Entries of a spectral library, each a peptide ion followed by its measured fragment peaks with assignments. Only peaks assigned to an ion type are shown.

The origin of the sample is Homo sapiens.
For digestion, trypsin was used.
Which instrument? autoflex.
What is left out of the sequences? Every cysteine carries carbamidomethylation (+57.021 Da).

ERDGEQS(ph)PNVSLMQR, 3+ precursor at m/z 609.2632
472.753 24 y8^2
498.203 18 b9-H3PO4^2
547.204 18 b9^2
547.304 17 y4
576.610 64 precursor-H3PO4^3
587.236 21 b5
634.331 100 y5
696.798 16 b12^2
715.301 22 b6
733.395 93 y6
784.326 47 b7-H3PO4
847.445 24 y7
Certainty: confident, 99%